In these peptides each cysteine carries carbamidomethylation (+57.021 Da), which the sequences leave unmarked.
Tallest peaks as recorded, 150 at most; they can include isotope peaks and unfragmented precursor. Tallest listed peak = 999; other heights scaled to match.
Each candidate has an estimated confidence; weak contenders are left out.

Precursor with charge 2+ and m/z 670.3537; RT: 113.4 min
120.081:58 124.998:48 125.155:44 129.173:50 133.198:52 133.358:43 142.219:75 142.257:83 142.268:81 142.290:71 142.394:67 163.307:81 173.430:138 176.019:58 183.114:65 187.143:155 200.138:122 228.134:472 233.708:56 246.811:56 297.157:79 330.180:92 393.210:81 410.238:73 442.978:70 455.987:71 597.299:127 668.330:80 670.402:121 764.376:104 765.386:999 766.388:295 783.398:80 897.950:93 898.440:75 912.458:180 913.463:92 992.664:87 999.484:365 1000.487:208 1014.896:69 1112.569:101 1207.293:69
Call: LNISFPATGCQK(+4.03) (prob. 99%)
Mods: a SILAC label on K12
Elemental formula: C58H90[2H]4N16O18S
Theoretical neutral mass: 1338.6904 Da
Explained intensity: 58%
Cleavages seen: 6 of 11
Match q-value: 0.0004
Species: Homo sapiens
Observed mass: 1338.693 Da
Order taken from the database: L1-N2, T8-K12
Fragment annotation: 597.30 y5 | 668.33 y6 | 765.39 y7 | 912.46 y8 | 999.48 y9 | 1112.57 y10 | 228.13 b2 | 410.24 b4-H2O | 200.14 a2 | 120.08 imm F | 766.39 y7 M+1 | 913.46 y8 M+1 | 1000.49 y9 M+1

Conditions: Organism(s): Homo sapiens. Experimental condition: strain: HEK293T; material: cells; extract: FLAG pull-down of PP7-tagged RNA. enzyme=trypsin. Spectra were acquired by HCD fragmentation; the instrument was Orbitrap Fusion.